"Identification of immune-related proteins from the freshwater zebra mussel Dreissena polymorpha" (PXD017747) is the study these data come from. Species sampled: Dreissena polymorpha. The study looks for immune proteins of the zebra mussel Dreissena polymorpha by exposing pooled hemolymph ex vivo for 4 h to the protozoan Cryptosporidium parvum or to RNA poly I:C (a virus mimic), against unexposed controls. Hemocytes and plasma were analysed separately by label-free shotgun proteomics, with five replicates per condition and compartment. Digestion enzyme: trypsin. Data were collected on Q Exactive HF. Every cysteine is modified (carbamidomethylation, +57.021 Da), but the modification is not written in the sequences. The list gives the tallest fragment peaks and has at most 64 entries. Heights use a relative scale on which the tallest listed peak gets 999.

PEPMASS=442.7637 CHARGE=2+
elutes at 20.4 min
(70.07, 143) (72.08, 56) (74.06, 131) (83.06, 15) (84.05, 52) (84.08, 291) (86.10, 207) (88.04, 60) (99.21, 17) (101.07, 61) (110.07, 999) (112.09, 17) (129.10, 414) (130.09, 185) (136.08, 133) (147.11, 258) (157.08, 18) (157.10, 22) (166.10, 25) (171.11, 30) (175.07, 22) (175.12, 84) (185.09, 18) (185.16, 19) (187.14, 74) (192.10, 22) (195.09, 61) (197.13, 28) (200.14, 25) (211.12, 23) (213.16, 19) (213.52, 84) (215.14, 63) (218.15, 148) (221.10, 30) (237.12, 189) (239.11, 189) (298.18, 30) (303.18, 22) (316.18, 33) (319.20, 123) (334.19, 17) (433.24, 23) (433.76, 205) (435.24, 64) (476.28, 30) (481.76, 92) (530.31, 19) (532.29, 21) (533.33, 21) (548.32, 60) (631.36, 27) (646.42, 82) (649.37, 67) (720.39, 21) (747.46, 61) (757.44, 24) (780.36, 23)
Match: HTITLTAK (prob. 99%)
Elemental formula: C39H69N11O12 | Precursor mass error: +0.1 ppm | Share of listed intensity explained: 73% | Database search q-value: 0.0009 | Species: Dreissena polymorpha
Fragment ions:
(70.07, 143)(unassigned) (72.08, 56)(unassigned) (74.06, 131)(immonium T) (83.06, 15)(unassigned) (84.05, 52)(unassigned) (84.08, 291)(immonium K-NH3) (86.10, 207)(immonium L/I) (88.04, 60)(unassigned) (99.21, 17)(unassigned) (101.07, 61)(unassigned) (110.07, 999)(immonium H) (112.09, 17)(unassigned) (129.10, 414)(y1-H2O) (130.09, 185)(y1-NH3) (136.08, 133)(unassigned) (147.11, 258)(y1) (157.08, 18)(unassigned) (157.10, 22)(unassigned) (166.10, 25)(unassigned) (171.11, 30)(unassigned) (175.07, 22)(unassigned) (175.12, 84)(unassigned) (185.09, 18)(unassigned) (185.16, 19)(unassigned) (187.14, 74)(int(TI-CO)) (192.10, 22)(unassigned) (195.09, 61)(unassigned) (197.13, 28)(int(TI-H2O)) (200.14, 25)(y2-H2O) (211.12, 23)(a2) (213.16, 19)(unassigned) (213.52, 84)(unassigned) (215.14, 63)(int(TI)) (218.15, 148)(y2) (221.10, 30)(b2-H2O) (237.12, 189)(unassigned) (239.11, 189)(b2) (298.18, 30)(int(TIT-H2O)) (303.18, 22)(unassigned) (316.18, 33)(int(TIT)) (319.20, 123)(y3) (334.19, 17)(b6++) (433.24, 23)(unassigned) (433.76, 205)(parent-H2O++) (435.24, 64)(b4-H2O) (476.28, 30)(unassigned) (481.76, 92)(unassigned) (530.31, 19)(unassigned) (532.29, 21)(unassigned) (533.33, 21)(y5) (548.32, 60)(b5-H2O) (631.36, 27)(unassigned) (646.42, 82)(y6) (649.37, 67)(b6-H2O) (720.39, 21)(b7-H2O) (747.46, 61)(y7) (757.44, 24)(unassigned) (780.36, 23)(unassigned)